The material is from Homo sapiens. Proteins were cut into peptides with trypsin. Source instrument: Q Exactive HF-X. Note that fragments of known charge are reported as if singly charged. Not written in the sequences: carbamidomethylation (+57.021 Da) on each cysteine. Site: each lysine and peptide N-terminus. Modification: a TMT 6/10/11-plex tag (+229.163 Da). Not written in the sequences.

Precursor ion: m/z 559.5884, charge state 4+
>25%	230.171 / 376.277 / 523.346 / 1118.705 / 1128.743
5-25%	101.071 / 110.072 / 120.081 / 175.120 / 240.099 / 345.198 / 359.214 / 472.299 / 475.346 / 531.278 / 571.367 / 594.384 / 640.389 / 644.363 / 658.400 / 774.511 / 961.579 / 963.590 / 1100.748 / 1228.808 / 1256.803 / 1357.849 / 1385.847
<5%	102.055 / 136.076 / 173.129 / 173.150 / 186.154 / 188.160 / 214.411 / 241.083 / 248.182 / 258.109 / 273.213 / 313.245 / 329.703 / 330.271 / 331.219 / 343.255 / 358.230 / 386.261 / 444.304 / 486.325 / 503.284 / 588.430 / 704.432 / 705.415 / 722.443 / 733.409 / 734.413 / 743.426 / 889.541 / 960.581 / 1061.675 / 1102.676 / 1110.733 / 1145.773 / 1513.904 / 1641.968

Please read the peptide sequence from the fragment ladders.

Precursor m/z = 559.5884, charge = 4+, neutral mass = 2234.324 Da.

y series, read from the C-terminus, starting from water plus a proton (19.018):
y1 376.277: +357.259 = K(+229.16)
y2 523.346: +147.069 = F
y3 594.384: +71.038 = A
y4 722.443: +128.059 = Q
From the end of the y ladder to the whole peptide (MH+): 1512.89 = residues not identified by this step

The b series goes from the N-terminus, and its starting value is a proton (1.007):
b1 359.214: +358.207 = E with the terminal +229.16
b2 472.299: +113.085 = L/I
b3 571.367: +99.068 = V
b4 658.400: +87.033 = S
b6 1128.743: +470.343 = perhaps K(+229.16) + L/I (order unknown)
b7 1256.803: +128.060 = Q
b8 1385.847: +129.044 = E
b9 1513.904: +128.057 = Q
b10 1641.968: +128.064 = Q
Subtract the last b ion from the whole peptide (MH+, less water): 575.35 = residues not identified by this step

Sequence with mass gaps: ELVS<gap 470.343>QEQQAFK. L stands for leucine or isoleucine, which have the same mass.

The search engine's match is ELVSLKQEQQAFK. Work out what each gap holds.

LK(tmt) weighs 470.342, for the gap of 470.343.
Total: 2234.324 Da calculated, 2234.324 Da from the precursor.

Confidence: 99%
Annotated peaks: 376.277 -> y1, 523.346 -> y2, 594.384 -> y3, 722.443 -> y4, 359.214 -> b1, 472.299 -> b2, 571.367 -> b3, 658.400 -> b4, 1128.743 -> b6, 1256.803 -> b7, 1385.847 -> b8, 1513.904 -> b9, 1641.968 -> b10, 704.432 -> y4-H2O, 705.415 -> y4-NH3, 640.389 -> b4-H2O, 1110.733 -> b6-H2O, 331.219 -> a1, 444.304 -> a2, 1100.748 -> a6, 1228.808 -> a7, 1357.849 -> a8, 240.099 -> int(QE-H2O), 258.109 -> int(QE), 486.325 -> int(KQ), 743.426 -> int(KQEQ), 101.071 -> Imm-Q, 102.055 -> Imm-E, 120.081 -> Imm-F, 230.171 -> whole tag